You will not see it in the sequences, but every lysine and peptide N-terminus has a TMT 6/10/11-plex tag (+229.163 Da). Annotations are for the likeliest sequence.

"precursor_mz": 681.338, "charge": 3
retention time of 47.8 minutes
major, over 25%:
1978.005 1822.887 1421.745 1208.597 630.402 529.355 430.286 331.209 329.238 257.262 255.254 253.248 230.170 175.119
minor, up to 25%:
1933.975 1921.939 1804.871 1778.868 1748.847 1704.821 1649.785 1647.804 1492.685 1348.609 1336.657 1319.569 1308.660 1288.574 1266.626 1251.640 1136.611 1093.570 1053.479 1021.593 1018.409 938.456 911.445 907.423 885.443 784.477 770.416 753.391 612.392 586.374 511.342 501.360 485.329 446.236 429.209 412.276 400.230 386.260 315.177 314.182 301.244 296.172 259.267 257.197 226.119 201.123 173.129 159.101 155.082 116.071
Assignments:
y1	175.119
y3	331.209
y4	446.236
b1	329.238
b2	430.286
b3	529.355
b4	630.402
b6	784.477
b9	1093.570
b10	1208.597
b11	1336.657
y3-NH3	314.182
y4-NH3	429.209
y7-CH4SO	770.416
y8-CH4SO	885.443
y13-CH4SO	1348.609
y16-CH4SO	1649.785
b2-H2O	412.276
b3-H2O	511.342
b4-H2O	612.392
b14-CH4SO	1647.804
b15-CH4SO	1704.821
a1	301.244
a3	501.360
a11	1308.660
int(PGA)	226.119
cleaved tag	230.170
Matches:
1. VTVTPGATDDQIM(+15.99)DGVR plus a sodium ion in place of a proton (+21.982 Da), site not determined (prob. 90%)
Precursor neutral mass: 2040.992 Da

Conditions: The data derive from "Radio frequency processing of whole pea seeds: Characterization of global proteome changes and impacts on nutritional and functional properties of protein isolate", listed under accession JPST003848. In terms of species, the sample is from Lathyrus oleraceus subsp. oleraceus. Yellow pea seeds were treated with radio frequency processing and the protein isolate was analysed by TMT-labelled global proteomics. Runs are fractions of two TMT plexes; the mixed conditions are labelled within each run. Sample conditions: material: seed protein isolate. The proteins underwent trypsin digestion. For these measurements the instrument was Q Exactive.